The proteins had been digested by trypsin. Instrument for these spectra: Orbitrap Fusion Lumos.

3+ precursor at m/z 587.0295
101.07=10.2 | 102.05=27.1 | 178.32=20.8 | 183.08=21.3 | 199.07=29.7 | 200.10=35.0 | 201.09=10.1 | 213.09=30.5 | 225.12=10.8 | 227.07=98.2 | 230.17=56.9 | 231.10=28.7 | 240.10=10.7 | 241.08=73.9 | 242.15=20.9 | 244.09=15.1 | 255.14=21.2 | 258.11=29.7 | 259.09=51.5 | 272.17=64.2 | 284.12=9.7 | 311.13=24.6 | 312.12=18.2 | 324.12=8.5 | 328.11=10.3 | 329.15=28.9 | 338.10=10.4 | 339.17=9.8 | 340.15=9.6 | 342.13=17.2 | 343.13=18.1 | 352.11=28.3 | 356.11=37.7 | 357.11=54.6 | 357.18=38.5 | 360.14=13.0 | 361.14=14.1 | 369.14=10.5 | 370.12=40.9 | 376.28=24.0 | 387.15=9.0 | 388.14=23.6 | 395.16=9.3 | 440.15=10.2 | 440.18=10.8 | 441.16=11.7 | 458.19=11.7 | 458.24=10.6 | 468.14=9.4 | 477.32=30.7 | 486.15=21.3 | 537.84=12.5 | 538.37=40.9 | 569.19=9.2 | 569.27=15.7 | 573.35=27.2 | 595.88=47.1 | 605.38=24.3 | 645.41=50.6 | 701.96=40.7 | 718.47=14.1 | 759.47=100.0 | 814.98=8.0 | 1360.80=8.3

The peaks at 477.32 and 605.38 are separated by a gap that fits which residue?
The observed gap, 128.06, agrees with the residue mass of glutamine (Q), 128.06.

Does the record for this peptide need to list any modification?
Yes. Present: a TMT 6/10/11-plex tag on K7 and a TMT 6/10/11-plex tag on K11.

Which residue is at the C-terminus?
Lysine (K)

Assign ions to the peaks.
376.28 -> y1 | 477.32 -> y2 | 605.38 -> y3 | 718.47 -> y4 | 538.37 -> y5++ | 595.88 -> y6++ | 645.41 -> y7++ | 701.96 -> y8++ | 759.47 -> y9++ | 242.15 -> b2 | 357.18 -> b3 | 814.98 -> y10-NH3++ | 225.12 -> b2-NH3 | 339.17 -> b3-H2O | 340.15 -> b3-NH3 | 101.07 -> immonium Q | 230.17 -> tag ion

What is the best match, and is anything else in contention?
{"LQDLVDK(+229.16)LQTK(+229.16)": 0.99}

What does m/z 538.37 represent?
The peak at m/z 538.37 comes from y5++, that is, the last 5 residues (KLQTK), charge 2+.

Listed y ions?
y1, y2, y3, y4, y5, y6, y7, y8 and y9.

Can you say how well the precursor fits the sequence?
That is an error of +0.6 ppm, since the calculated m/z is 587.0292.

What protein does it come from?
Myosin-4 (Myh4, Q5SX39), residues 1868 to 1878.